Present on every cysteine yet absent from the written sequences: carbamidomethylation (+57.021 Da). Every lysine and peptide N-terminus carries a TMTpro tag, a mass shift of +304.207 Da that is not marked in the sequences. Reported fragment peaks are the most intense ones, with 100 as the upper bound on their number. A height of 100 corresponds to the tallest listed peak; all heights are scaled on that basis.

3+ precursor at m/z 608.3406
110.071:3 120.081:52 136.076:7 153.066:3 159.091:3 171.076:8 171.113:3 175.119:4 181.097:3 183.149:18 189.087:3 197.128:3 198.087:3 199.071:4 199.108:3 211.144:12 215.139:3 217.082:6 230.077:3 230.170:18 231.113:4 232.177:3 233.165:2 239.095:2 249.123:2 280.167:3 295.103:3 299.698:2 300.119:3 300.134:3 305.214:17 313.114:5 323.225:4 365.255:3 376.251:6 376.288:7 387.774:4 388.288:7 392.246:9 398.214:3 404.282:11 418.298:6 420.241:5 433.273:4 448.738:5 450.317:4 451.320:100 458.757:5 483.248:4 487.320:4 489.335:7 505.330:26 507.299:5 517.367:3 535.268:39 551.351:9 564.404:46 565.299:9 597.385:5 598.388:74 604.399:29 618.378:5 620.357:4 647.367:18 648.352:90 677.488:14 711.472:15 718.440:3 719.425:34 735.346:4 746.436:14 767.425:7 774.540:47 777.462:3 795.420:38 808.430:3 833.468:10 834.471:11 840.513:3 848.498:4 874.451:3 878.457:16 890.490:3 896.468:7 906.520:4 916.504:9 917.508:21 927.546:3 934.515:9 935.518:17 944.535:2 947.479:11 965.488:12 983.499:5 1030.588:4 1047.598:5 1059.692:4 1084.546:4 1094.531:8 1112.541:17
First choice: DDLFTSEIFK
Assignment confidence: high
Other contenders: none in contention
Modifications: only the fixed ones; Formula: C72[13C]14H133N13[15N]4O25; Precursor mass error: -0.5 ppm; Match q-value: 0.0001; Residues the ladder does not order: none
Marked peaks: 120.08: immonium F; 171.08: internal-TS-H2O; 189.09: internal-TS; 199.07: internal-SE-H2O; 217.08: internal-SE; 231.11: internal-FT-H2O; 249.12: internal-FT; 299.70: y2 2+; 305.21: intact tag; 392.25: a1; 420.24: b1; 451.32: y1; 535.27: b2; 598.39: y2; 620.36: a3; 648.35: b3; 711.47: y3; 767.43: a4; 795.42: b4; 840.51: y4; 878.46: b5-H2O; 896.47: b5; 927.55: y5; 965.49: b6-H2O; 983.50: b6; 1084.55: a7; 1094.53: b7-H2O; 1112.54: b7
Probably co-isolated: SLVDNTLPLLK, 3+, precursor 607.72. Ions: 505.33: b2; 564.40: y2; 604.40: b3; 677.49: y3; 719.43: b4; 774.54: y4; 833.47: b5; 934.52: b6; 1047.60: b7

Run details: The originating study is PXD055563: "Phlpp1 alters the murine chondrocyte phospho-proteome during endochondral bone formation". The sample derives from Mus musculus. The study asks whether the phosphatases Phlpp1 and Phlpp2 regulate endochondral ossification and how their loss changes chondrocyte signaling. Chondrocytes from wild type, Phlpp1-/-, Phlpp2-/- and Phlpp1/2 double knockout mice were profiled by TMTpro-multiplexed total and phospho-proteomics, alongside transcriptomics. The sample: material: chondrocytes; extract: total protein (unenriched); fraction: 04. The enzyme used for digestion was trypsin. These spectra were measured on Orbitrap Fusion Lumos.